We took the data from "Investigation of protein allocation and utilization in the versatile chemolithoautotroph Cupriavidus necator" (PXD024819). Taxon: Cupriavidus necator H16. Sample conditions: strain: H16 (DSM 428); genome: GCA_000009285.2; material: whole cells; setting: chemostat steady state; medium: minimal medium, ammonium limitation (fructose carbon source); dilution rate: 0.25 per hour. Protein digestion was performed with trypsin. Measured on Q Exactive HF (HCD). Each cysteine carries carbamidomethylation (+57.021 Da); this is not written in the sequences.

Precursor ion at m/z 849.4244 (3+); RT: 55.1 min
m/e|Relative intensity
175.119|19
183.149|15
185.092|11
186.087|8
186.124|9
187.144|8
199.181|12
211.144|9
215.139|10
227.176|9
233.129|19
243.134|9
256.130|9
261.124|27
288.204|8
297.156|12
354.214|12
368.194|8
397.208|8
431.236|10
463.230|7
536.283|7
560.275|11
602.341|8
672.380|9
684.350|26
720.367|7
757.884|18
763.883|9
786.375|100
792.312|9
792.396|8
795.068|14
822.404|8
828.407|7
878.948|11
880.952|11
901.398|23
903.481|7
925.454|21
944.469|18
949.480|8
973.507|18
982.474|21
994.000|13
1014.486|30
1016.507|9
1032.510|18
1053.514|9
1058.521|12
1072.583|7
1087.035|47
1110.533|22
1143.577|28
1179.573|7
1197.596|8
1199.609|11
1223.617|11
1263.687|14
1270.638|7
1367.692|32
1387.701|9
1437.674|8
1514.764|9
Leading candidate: YPIGEVMLEFPAGKLDPEEGAQR [secure]
Formula: C114H176N28O36S
Precursor mass error: -0.4 ppm
From protein: GDP-mannose pyrophosphatase (H16_A1065, Q0KCR5)
Position in protein: 83-105
Species: Cupriavidus necator
Measured neutral mass: 2545.251 Da
Order not shown by the fragments: I3-E5, G13-K14, P17-E18, A21-Q22
Fragment assignments: 175.119: y1, 183.149: internal PI-CO, 186.124: internal GK, 211.144: internal PI, 215.139: internal LE-CO, 233.129: a2, 243.134: internal LE, 261.124: b2, 354.214: internal PAGK, 397.208: internal PIGE, 560.275: b5, 684.350: y13++, 757.884: y14++, 786.375: y7, 795.068: y22+++, 822.404: y15++, 878.948: y16++, 880.952: b16++, 901.398: y8, 944.469: y17++, 994.000: b18++, 1014.486: y9, 1032.510: b9, 1058.521: b19++, 1087.035: b20++, 1143.577: y21++, 1179.573: b10, 1199.609: y11, 1270.638: y12, 1367.692: y13, 1514.764: y14